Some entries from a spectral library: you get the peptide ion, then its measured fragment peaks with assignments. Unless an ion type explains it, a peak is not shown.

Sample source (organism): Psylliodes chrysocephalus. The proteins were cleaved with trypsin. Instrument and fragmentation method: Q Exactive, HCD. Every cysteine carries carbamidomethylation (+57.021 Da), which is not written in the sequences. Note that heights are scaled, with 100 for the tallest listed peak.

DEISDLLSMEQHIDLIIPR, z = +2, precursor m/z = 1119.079
1. 175.12 = 12 = y_1
2. 201.12 = 4 = IS internal
3. 217.08 = 7 = a_2
4. 245.08 = 40 = b_2
5. 255.15 = 8 = y_2-NH3
6. 272.17 = 94 = y_2
7. 298.14 = 5 = ISD-H2O internal
8. 316.15 = 15 = ISD internal
9. 330.16 = 5 = a_3
10. 358.16 = 28 = b_3
11. 385.26 = 57 = y_3
12. 427.18 = 6 = b_4-H2O
13. 429.23 = 10 = ISDL internal
14. 445.19 = 10 = b_4
15. 498.34 = 16 = y_4
16. 542.21 = 22 = b_5-H2O
17. 560.22 = 39 = b_5
18. 611.42 = 47 = y_5
19. 645.31 = 15 = a_6
20. 655.29 = 13 = b_6-H2O
21. 673.30 = 43 = b_6
22. 682.87 = 5 = y_11++
23. 758.40 = 4 = a_7
24. 768.38 = 5 = b_7-H2O
25. 782.93 = 14 = y_13++
26. 786.39 = 15 = b_7
27. 855.41 = 8 = b_8-H2O
28. 873.42 = 9 = b_8
29. 896.98 = 8 = y_15++
30. 940.50 = 19 = y_16++
31. 976.59 = 38 = y_8
32. 997.04 = 11 = y_17++
33. 1061.56 = 6 = y_18++
34. 1087.63 = 6 = y_9-NH3
35. 1104.65 = 26 = y_9
36. 1110.08 = 16 = p-H2O++
37. 1233.69 = 42 = y_10
38. 1364.74 = 37 = y_11
39. 1398.61 = 12 = b_12
40. 1433.76 = 5 = y_12-H2O
41. 1434.75 = 5 = y_12-NH3
42. 1451.77 = 100 = y_12
43. 1511.71 = 12 = b_13
44. 1564.85 = 43 = y_13
45. 1626.73 = 16 = b_14
46. 1677.94 = 7 = y_14
47. 1739.82 = 10 = b_15
48. 1792.97 = 7 = y_15
49. 1852.91 = 20 = b_16
50. 1880.00 = 12 = y_16
51. 1965.99 = 18 = b_17
P(correct): 99%

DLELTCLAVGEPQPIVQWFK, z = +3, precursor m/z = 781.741
1. 201.12 = 35 = a_2
2. 229.12 = 22 = b_2
3. 286.14 = 7 = VGE internal
4. 294.18 = 6 = y_2
5. 345.16 = 9 = CLA internal
6. 357.16 = 35 = LTC-H2O internal
7. 375.17 = 6 = LTC internal
8. 438.27 = 7 = QPIV internal
9. 446.20 = 6 = TCLA internal
10. 471.24 = 8 = b_4
11. 480.26 = 11 = y_3
12. 563.31 = 6 = y_9-NH3++
13. 571.82 = 26 = y_9++
14. 591.30 = 5 = y_4-NH3
15. 608.32 = 12 = y_4
16. 624.35 = 6 = PIVQW internal
17. 707.39 = 16 = y_5
18. 732.32 = 5 = b_6
19. 820.47 = 5 = y_6
20. 845.41 = 7 = b_7
21. 898.44 = 8 = b_8-H2O
22. 917.53 = 100 = y_7
23. 1028.56 = 5 = y_8-NH3
24. 1142.64 = 36 = y_9
25. 1328.70 = 13 = y_11
P(correct): 99%

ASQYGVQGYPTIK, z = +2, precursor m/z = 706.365
1. 101.07 = 84 = immonium Q
2. 129.10 = 34 = y_1-H2O
3. 130.09 = 9 = y_1-NH3
4. 131.08 = 7 = a_2
5. 136.08 = 12 = immonium Y
6. 141.07 = 10 = b_2-H2O
7. 147.11 = 32 = y_1
8. 159.08 = 10 = b_2
9. 171.11 = 7 = PT-CO internal
10. 199.11 = 6 = PT internal
11. 216.10 = 15 = SQ internal
12. 228.13 = 6 = VQ internal
13. 260.20 = 9 = y_2
14. 264.13 = 9 = QY-CO internal
15. 269.12 = 27 = b_3-H2O
16. 287.13 = 30 = b_3
17. 292.13 = 11 = QY internal
18. 349.15 = 6 = QYG internal
19. 422.20 = 6 = a_4
20. 440.29 = 13 = y_4-H2O
21. 448.22 = 6 = QYGV internal
22. 450.20 = 8 = b_4
23. 458.30 = 100 = y_4
24. 588.28 = 7 = b_6-H2O
25. 606.28 = 6 = b_6
26. 618.33 = 22 = y_11-H2O++
27. 621.36 = 9 = y_5
28. 678.38 = 43 = y_6
29. 788.42 = 7 = y_7-H2O
30. 789.41 = 22 = y_7-NH3
31. 806.44 = 37 = y_7
32. 905.51 = 15 = y_8
33. 962.53 = 67 = y_9
34. 1125.59 = 45 = y_10
35. 1236.62 = 6 = y_11-NH3
P(correct): 99%